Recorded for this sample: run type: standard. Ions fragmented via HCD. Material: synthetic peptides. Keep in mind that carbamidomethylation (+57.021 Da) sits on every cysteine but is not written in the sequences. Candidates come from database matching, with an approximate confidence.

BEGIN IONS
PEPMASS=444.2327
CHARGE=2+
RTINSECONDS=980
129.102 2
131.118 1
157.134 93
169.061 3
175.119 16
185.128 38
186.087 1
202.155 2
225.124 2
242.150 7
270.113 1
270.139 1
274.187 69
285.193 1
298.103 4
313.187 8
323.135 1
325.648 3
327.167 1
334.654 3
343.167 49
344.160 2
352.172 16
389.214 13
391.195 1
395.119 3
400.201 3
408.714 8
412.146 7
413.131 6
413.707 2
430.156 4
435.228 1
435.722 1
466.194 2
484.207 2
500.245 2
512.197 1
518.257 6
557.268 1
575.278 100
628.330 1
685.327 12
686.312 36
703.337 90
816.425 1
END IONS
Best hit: ALQGEDVR (very strong, 99%)
Modifications: none | Calculated monoisotopic mass: 886.4508 Da | Bonds covered: 7 of 7
Matched peaks:
157.134  a2
175.119  y1
185.128  b2
186.087  internal-QG
242.150  internal-LQ
274.187  y2
285.193  a3
313.187  b3
343.167  y6-H2O^2+
352.172  y6^2+
389.214  y3
400.201  y7-NH3^2+
408.714  y7^2+
430.156  internal-QGED
435.228  precursor-H2O^2+
435.722  precursor-NH3^2+
500.245  y4-H2O
518.257  y4
557.268  y5-H2O
575.278  y5
685.327  y6-H2O
686.312  y6-NH3
703.337  y6
816.425  y7